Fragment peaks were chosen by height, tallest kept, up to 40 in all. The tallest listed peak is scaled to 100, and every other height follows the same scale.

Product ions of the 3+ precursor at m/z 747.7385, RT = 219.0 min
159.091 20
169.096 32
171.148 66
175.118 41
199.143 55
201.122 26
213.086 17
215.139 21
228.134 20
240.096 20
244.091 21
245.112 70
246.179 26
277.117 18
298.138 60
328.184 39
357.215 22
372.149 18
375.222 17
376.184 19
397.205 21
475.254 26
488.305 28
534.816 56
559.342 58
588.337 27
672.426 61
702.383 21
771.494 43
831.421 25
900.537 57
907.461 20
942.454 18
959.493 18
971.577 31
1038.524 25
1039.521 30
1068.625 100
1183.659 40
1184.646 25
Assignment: VVEFLNEQVDPAEVLALEVK
Probability: 99%
Other candidates: none
Modifications: none
Molecular formula: C102H165N23O33
Monoisotopic mass: 2240.1940 Da
Mass error: -0.2 ppm
Explained intensity: 77%
Cleavages seen: 16 of 19
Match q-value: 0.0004
Precursor neutral mass: 2240.194 Da
Explained peaks:
246.179  y2+
375.222  y3+
488.305  y4+
559.342  y5+
672.426  y6+
771.494  y7+
900.537  y8+
971.577  y9+
1068.625  y10+
534.816  y10++
1183.659  y11+
199.143  b2+
328.184  b3+
475.254  b4+
588.337  b5+
702.383  b6+
831.421  b7+
357.215  y3-H2O+
942.454  b8-NH3+
171.148  a2+
169.096  int(PA)
213.086  int(DP)
228.134  int(LN)
244.091  int(NE)
277.117  int(EF)
298.138  int(PAE)
372.149  int(NEQ)
376.184  int(VEF)
397.205  int(PAEV)

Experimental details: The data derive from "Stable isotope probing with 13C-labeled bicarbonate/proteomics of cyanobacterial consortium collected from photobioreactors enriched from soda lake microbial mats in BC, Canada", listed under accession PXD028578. The sample originates from Phormidium sp. OSCR. Stable isotope probing with 13C-bicarbonate combined with metaproteomics was used to follow carbon transfer from the cyanobacterium Candidatus Phormidium alkaliphilum to heterotrophic members of an alkaliphilic soda-lake consortium. Cultures from a stirred photobioreactor received 2% 13C bicarbonate under a 16:8 h light:dark cycle. Samples were taken initially and at the end of each day and night over two days. Recorded for this sample: material: cell pellet; treatment: 13C-bicarbonate (2% 13C); setting: stirred photobioreactor, 16:8 h light:dark. Enzyme used for proteolysis: trypsin. For these measurements the instrument was Q Exactive and fragmentation was done by HCD.